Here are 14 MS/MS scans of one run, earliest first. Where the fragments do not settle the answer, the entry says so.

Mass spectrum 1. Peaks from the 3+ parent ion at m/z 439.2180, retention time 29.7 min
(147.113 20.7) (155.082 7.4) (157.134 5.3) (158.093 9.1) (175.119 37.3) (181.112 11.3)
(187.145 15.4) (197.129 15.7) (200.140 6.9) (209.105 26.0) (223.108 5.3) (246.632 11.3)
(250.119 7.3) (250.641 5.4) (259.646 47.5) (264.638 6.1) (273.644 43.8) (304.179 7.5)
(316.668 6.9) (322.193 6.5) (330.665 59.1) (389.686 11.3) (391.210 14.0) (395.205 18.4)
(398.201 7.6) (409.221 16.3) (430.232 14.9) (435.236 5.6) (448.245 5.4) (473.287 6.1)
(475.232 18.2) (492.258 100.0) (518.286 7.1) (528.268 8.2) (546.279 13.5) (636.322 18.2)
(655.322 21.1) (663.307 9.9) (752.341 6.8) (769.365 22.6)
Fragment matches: [(155.082, "int. PG"), (158.093, "y1-NH3"), (175.119, "y1"), (181.112, "a2"), (209.105, "b2"), (246.632, "y4++"), (264.638, "b5-H2O++"), (273.644, "b5++"), (304.179, "b3-H2O"), (330.665, "b6++"), (391.210, "b4-H2O"), (395.205, "y3"), (409.221, "b4"), (475.232, "y4-NH3"), (492.258, "y4"), (518.286, "a5"), (528.268, "b5-H2O"), (546.279, "b5"), (655.322, "y5"), (752.341, "y6-NH3"), (769.365, "y6")]
Top hit: HALSHNYPGYR with an M+1 precursor
Estimated confidence: high
Theoretical neutral mass: 1313.6265 Da | Backbone bonds with an ion: 7 of 10 | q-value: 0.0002 | Measured neutral mass: 1314.632 Da (M+1 peak)

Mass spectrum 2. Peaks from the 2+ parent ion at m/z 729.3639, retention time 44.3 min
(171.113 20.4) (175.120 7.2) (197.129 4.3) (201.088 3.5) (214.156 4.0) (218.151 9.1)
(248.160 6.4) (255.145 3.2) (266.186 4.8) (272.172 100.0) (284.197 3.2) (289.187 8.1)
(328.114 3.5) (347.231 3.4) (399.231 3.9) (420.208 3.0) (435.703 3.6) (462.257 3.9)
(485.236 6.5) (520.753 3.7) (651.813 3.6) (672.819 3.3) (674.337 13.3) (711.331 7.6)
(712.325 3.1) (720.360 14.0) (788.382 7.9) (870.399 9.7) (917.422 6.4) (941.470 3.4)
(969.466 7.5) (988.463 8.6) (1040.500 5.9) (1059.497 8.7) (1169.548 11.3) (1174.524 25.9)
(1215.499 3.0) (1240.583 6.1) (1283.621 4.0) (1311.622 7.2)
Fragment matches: [(248.160, "y2"), (266.186, "b2-H2O"), (284.197, "b2"), (328.114, "int. PDD"), (347.231, "y3"), (462.257, "y4"), (651.813, "y12++"), (674.337, "y6"), (720.360, "precursor-H2O++"), (788.382, "y7"), (917.422, "y8"), (988.463, "y9"), (1059.497, "y10"), (1174.524, "y11")]
Top hit: (+42.01)-LKDAAENPDDVTK
Estimated confidence: medium
Not ruled out: LK(+42.01)DAAENPDDVTK [very low]
Same sequence; the site is what is uncertain.
Measured neutral mass: 1456.713 Da

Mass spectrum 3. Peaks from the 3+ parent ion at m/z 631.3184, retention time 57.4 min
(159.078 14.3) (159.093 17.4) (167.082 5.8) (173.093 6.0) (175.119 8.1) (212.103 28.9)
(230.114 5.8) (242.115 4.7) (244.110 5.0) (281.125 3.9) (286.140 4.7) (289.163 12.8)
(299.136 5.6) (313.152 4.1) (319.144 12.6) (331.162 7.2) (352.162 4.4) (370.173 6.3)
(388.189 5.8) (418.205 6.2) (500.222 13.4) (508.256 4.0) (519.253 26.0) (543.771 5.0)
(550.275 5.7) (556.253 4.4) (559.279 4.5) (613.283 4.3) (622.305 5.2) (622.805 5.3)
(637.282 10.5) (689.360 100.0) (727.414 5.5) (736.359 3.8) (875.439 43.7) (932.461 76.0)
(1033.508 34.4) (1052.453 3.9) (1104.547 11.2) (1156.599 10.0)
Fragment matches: [(175.119, "y1"), (319.144, "y6++"), (500.222, "y5"), (637.282, "y6"), (727.414, "b7"), (1052.453, "y10"), (1156.599, "b11")]
Top hit: RDGLALTLSNDVHGND(-18.01)GR
Estimated confidence: very low
Measured neutral mass: 1890.933 Da

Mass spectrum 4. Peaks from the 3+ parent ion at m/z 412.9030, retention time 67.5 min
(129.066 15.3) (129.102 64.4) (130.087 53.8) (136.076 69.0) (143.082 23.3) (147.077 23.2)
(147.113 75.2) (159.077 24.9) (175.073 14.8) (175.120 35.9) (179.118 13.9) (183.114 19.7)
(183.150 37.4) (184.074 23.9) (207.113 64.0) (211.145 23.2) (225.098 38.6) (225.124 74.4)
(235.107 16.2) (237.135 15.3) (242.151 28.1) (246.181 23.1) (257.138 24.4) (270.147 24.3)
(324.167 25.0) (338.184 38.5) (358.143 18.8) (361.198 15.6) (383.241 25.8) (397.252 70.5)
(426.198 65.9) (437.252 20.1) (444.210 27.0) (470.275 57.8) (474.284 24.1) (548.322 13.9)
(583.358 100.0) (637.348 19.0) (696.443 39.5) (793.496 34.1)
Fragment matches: [(129.102, "y1-H2O"), (130.087, "y1-NH3"), (143.082, "a1"), (147.077, "int. SS-CO"), (147.113, "y1"), (175.073, "int. SS"), (183.150, "int. PL-CO"), (211.145, "int. PL"), (225.098, "int. SH"), (237.135, "int. HV"), (242.151, "a2"), (246.181, "y2"), (270.147, "b2"), (324.167, "int. SHV"), (338.184, "int. LSH"), (383.241, "y3"), (397.252, "y7++"), (426.198, "b4-H2O"), (437.252, "int. LSHV"), (444.210, "b4"), (470.275, "y4"), (548.322, "int. PLLSH"), (583.358, "y5"), (696.443, "y6"), (793.496, "y7")]
Top hit: (+42.01)-QVSSPLLSHVK
Estimated confidence: fairly high
Theoretical neutral mass: 1235.6874 Da | Precursor error: -0.2 ppm | Backbone bonds with an ion: 8 of 10 | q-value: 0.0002 | Measured neutral mass: 1235.687 Da

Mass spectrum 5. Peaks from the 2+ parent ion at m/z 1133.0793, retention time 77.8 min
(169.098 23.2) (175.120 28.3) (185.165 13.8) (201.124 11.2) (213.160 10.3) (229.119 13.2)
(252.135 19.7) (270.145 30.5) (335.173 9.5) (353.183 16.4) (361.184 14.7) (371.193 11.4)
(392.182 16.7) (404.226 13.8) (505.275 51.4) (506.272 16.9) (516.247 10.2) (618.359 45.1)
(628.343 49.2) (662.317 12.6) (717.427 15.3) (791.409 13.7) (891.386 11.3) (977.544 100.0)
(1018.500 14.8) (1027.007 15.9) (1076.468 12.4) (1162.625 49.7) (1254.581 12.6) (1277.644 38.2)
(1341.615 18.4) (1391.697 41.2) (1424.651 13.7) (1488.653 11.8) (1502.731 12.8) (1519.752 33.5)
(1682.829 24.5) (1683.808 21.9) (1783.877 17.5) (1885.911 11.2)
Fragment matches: [(169.098, "int. PA"), (175.120, "y1"), (185.165, "a2"), (213.160, "b2"), (252.135, "int. PAT-H2O"), (270.145, "int. PAT"), (371.193, "int. PATT"), (404.226, "y3"), (505.275, "y4"), (618.359, "y5"), (662.317, "int. PATTYQ"), (717.427, "y6"), (977.544, "y8"), (1018.500, "y18-NH3++"), (1027.007, "y18++"), (1162.625, "y10"), (1277.644, "y11"), (1391.697, "y12"), (1502.731, "y13-NH3"), (1519.752, "y13"), (1682.829, "y14"), (1783.877, "y15")]
Top hit: VLPATTYQNN(+0.98)GQPYVITTQR
Estimated confidence: high
Theoretical neutral mass: 2264.1437 Da | Precursor error: +0.1 ppm | Backbone bonds with an ion: 13 of 19 | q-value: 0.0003 | Measured neutral mass: 2264.144 Da

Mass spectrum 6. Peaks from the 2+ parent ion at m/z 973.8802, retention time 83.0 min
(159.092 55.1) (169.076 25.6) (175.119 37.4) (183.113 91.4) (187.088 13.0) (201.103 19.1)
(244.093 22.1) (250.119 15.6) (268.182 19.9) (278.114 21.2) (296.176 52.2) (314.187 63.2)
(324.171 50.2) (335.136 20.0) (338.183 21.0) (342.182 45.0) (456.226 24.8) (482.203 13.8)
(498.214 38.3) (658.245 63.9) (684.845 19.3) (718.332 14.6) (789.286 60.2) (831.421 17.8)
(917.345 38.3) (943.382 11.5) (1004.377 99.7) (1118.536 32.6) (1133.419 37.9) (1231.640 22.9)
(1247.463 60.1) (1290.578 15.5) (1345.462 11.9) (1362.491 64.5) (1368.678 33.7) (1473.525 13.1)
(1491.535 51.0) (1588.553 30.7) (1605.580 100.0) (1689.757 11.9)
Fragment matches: [(159.092, "immonium W"), (175.119, "y1"), (244.093, "int. NE"), (314.187, "a2"), (324.171, "b2-H2O"), (338.183, "y2"), (342.182, "b2"), (456.226, "b3"), (498.214, "y3"), (658.245, "y4"), (789.286, "y5"), (917.345, "y6"), (943.382, "b7"), (1004.377, "y7"), (1133.419, "y8"), (1247.463, "y9"), (1345.462, "y10-NH3"), (1362.491, "y10"), (1473.525, "y11-H2O"), (1491.535, "y11"), (1588.553, "y12-NH3"), (1605.580, "y12")]
Top hit: (+42.01)-LWNEDNESQMC(+57.02)C(+57.02)YR
Estimated confidence: medium
Measured neutral mass: 1945.746 Da

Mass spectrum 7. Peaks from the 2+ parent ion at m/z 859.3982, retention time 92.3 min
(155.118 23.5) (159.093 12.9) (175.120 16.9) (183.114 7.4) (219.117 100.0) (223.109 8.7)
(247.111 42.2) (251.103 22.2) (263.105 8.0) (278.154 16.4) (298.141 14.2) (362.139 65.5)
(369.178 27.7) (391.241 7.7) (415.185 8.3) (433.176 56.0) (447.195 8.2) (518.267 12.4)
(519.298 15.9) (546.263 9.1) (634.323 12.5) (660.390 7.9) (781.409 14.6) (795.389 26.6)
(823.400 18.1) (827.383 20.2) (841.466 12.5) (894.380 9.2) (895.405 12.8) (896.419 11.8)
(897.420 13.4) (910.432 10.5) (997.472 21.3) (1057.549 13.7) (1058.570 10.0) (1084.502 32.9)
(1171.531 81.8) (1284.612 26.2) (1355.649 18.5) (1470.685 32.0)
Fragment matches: [(183.114, "b2-CH4SO"), (219.117, "a2"), (247.111, "b2"), (263.105, "int. FD"), (278.154, "y2"), (298.141, "b3-CH4SO"), (362.139, "b3"), (369.178, "b4-CH4SO"), (391.241, "y3"), (433.176, "b4"), (518.267, "a5"), (519.298, "y4"), (546.263, "b5"), (634.323, "y5"), (910.432, "y7"), (997.472, "y8"), (1084.502, "y9"), (1171.531, "y10"), (1284.612, "y11"), (1355.649, "y12"), (1470.685, "y13")]
Top hit: M(+15.99)VDALSSSEFDQIMK with an M+1 precursor
Estimated confidence: high
Theoretical neutral mass: 1715.7746 Da | Backbone bonds with an ion: 11 of 14 | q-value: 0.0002 | Measured neutral mass: 1716.782 Da (M+1 peak)

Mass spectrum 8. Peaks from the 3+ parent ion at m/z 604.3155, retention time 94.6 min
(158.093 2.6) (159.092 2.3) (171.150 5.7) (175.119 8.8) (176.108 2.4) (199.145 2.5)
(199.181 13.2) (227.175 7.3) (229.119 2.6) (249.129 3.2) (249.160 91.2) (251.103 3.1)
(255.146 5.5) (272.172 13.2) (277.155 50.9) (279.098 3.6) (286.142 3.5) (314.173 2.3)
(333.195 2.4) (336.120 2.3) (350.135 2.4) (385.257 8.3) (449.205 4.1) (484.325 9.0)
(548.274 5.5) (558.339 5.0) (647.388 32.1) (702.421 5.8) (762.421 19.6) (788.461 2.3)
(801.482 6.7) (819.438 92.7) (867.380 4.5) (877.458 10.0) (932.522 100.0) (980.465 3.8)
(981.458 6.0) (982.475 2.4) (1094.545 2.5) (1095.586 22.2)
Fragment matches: [(158.093, "y1-NH3"), (171.150, "a2"), (175.119, "y1"), (199.145, "b2"), (314.173, "b3"), (548.274, "b5"), (558.339, "y5"), (877.458, "y8")]
Top hit: VVDYAADSIN(+0.98)GFNAVVR
Estimated confidence: medium
Not ruled out: VVDYAADSINGFNAVVR with an M+1 precursor [very low]
Either deamidation, or the instrument picked a heavier isotope.
Measured neutral mass: 1809.925 Da

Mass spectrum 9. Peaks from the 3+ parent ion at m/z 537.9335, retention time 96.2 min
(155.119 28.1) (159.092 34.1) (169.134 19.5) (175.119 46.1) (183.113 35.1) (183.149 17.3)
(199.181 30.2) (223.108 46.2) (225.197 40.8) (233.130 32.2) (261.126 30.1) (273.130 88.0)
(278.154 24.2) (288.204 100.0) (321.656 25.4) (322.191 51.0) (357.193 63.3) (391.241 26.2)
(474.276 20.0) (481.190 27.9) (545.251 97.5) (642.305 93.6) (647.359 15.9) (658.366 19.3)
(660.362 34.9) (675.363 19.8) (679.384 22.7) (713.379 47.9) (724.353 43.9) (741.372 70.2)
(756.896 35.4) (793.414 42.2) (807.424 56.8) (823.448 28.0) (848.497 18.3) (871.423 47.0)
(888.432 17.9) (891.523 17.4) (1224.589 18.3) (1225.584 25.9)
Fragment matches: [(159.092, "immonium W"), (261.126, "y2-NH3"), (273.130, "b4++"), (278.154, "y2"), (321.656, "b5++"), (391.241, "y3"), (474.276, "y4-CH4SO"), (481.190, "int. FWM(+15.99)"), (545.251, "b4"), (642.305, "b5"), (713.379, "a6"), (724.353, "y5"), (741.372, "b6"), (807.424, "y6-CH4SO"), (871.423, "y6")]
Top hit: C(+57.02)LRDPVFWM(+15.99)IMK
Estimated confidence: medium
Not ruled out: C(+57.02)LRDPVFW(+15.99)MIMK [very low]
Same sequence; the site is what is uncertain.
Measured neutral mass: 1610.779 Da

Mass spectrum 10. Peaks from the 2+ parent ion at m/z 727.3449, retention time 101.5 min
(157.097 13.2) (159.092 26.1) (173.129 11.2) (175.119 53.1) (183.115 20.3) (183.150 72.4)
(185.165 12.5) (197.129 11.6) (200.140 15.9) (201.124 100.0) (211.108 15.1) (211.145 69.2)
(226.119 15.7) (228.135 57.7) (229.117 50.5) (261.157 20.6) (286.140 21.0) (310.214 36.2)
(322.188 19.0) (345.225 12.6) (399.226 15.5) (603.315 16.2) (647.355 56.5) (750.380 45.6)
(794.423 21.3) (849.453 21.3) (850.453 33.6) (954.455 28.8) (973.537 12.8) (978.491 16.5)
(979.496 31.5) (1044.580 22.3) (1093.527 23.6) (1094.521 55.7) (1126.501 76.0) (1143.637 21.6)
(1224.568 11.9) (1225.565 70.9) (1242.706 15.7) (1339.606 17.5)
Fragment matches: [(175.119, "y1"), (201.124, "a2"), (211.108, "b2-H2O"), (229.117, "b2"), (322.188, "y2"), (647.355, "y5"), (794.423, "y6"), (954.455, "y7"), (1126.501, "y9"), (1225.565, "y10")]
Top hit: DIVGDC(+57.02)FPVEFR
Estimated confidence: medium
Measured neutral mass: 1452.675 Da

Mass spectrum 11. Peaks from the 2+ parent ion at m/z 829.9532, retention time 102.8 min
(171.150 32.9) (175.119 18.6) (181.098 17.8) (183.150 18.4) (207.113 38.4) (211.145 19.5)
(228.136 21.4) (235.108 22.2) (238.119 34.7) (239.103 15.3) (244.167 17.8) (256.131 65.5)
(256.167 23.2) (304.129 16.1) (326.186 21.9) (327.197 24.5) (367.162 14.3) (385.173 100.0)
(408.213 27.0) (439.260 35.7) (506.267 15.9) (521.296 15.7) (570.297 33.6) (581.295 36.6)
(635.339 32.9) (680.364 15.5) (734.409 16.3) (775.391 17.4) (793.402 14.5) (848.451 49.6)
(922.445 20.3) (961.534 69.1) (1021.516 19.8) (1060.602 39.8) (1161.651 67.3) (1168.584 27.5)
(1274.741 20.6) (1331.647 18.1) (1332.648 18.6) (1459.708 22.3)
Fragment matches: [(228.136, "a2"), (238.119, "b2-H2O"), (239.103, "b2-NH3"), (256.131, "b2"), (367.162, "b3-H2O"), (385.173, "b3"), (408.213, "y4"), (521.296, "y5"), (581.295, "b5-H2O"), (635.339, "y6"), (680.364, "b6-H2O"), (734.409, "y7"), (848.451, "y8"), (961.534, "y9"), (1060.602, "y10"), (1161.651, "y11"), (1274.741, "y12")]
Top hit: (+42.01)-VNELTVINVNLSSSK
Estimated confidence: medium
Measured neutral mass: 1657.892 Da

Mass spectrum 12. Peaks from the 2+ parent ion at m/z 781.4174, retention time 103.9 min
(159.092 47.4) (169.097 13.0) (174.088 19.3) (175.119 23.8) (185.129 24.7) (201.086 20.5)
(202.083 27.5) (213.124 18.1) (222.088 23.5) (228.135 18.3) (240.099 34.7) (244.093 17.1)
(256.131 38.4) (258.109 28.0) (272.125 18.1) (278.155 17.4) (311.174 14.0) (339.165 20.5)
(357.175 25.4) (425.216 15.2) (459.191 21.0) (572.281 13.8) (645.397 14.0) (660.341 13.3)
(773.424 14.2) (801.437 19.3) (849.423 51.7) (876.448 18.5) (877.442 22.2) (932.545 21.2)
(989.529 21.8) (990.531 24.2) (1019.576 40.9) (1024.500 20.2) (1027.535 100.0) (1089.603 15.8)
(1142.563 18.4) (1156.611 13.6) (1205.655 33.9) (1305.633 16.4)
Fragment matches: [(159.092, "immonium W"), (240.099, "b2-H2O"), (258.109, "b2"), (339.165, "b3-H2O"), (357.175, "b3"), (645.397, "y7"), (932.545, "y10"), (1019.576, "y11"), (1205.655, "y12")]
Top hit: (+42.01)-QSVWSSSIAATLAAK
Estimated confidence: low
Measured neutral mass: 1560.820 Da

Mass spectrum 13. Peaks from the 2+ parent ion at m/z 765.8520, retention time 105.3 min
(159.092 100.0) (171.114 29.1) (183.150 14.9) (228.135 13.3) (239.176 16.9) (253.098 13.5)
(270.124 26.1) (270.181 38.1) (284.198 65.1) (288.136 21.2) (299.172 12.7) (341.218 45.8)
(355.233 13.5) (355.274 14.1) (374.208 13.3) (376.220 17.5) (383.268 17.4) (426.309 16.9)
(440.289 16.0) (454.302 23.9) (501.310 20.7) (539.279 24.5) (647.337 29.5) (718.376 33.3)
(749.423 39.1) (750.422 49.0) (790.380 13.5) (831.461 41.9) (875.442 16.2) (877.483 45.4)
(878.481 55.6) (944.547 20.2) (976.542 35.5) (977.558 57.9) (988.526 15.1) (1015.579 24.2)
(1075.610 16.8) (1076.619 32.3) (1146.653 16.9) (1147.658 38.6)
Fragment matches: [(159.092, "immonium W"), (501.310, "y5"), (790.380, "y7")]
Top hit: YGWFWEC(+57.02)PSGLK with an M+1 precursor
Estimated confidence: low
Measured neutral mass: 1529.689 Da (M+1 peak)

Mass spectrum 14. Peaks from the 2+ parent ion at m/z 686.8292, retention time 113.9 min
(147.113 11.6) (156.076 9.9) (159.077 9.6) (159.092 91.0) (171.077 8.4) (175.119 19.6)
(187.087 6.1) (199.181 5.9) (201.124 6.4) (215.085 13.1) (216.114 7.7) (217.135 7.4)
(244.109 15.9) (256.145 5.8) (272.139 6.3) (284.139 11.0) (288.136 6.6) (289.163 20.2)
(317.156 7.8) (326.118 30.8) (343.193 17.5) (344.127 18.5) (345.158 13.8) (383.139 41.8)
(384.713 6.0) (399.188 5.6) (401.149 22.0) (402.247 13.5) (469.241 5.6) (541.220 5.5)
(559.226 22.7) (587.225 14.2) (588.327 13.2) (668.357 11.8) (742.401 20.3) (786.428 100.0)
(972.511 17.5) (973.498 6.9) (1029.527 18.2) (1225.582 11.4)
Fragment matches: [(159.077, "int. TG"), (159.092, "immonium W"), (175.119, "y1"), (201.124, "int. VT"), (215.085, "a2"), (216.114, "int. GW-CO"), (244.109, "int. GW"), (256.145, "int. PW-CO"), (272.139, "y2-NH3"), (284.139, "int. PW"), (288.136, "int. WT"), (289.163, "y2"), (326.118, "b3-H2O"), (343.193, "y5++"), (344.127, "b3"), (345.158, "int. TGW"), (383.139, "b4-H2O"), (384.713, "y6-H2O++"), (401.149, "b4"), (402.247, "y3"), (587.225, "b5"), (588.327, "y4"), (668.357, "y5-NH3"), (786.428, "y6"), (972.511, "y7"), (1029.527, "y8")]
Top hit: C(+39.99)VTGWTPWINR
Estimated confidence: medium
Measured neutral mass: 1371.644 Da

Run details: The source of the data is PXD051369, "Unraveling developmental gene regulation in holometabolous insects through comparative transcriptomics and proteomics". Taxonomy: Bombyx mori. Sample details: material: whole animal; time: pupa, day 3 post-pupation; stage: pupa. The digestion used trypsin. Precursors were fragmented using HCD; instrument: Orbitrap Exploris 480.